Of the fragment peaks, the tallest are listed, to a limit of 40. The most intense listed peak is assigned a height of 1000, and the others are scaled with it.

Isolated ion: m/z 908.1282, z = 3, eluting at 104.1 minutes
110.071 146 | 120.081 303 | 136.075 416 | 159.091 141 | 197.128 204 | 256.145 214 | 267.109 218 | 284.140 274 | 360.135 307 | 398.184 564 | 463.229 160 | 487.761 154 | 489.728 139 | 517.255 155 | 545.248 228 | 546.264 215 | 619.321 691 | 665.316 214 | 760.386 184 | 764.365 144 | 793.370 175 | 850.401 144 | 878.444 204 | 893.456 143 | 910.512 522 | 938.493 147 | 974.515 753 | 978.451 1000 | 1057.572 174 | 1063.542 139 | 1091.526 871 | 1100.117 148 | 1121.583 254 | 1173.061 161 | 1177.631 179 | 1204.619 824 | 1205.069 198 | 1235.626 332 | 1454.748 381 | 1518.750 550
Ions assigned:
110.071  imm. H
120.081  imm. F
159.091  imm. W
197.128  int(PV)
256.145  int(PW-CO)
267.109  b2
284.140  int(PW)
360.135  int(C[+71.0371]GQ)
398.184  int(PWN)
463.229  b4
487.761  y8^2
489.728  b9^2
545.248  int(PWNF)
546.264  b10^2
619.321  b6
665.316  y5
764.365  y6
793.370  b7
850.401  b8
910.512  y8-CH4SO
974.515  y8
978.451  b9
1063.542  a10
1091.526  b10
1121.583  y9
1204.619  b11
1235.626  y10
1518.750  y12
Best match: HEPVGVC[+71.0371]GQIIPWNFPLVM[+15.9949]QGWK
ID confidence: 0.80
Also possible: HEPVGVC[+71.0371]GQIIPWNFPLVMQGW[+15.9949]K (prob. 0.05)
Neutral mass: 2721.363 Da

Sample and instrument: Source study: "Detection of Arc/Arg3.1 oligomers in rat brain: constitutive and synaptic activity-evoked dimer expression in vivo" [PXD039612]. Source organism: Rattus norvegicus. Peptides were produced with trypsin as the protease. Instrument and fragmentation method: Orbitrap Exploris 480, HCD.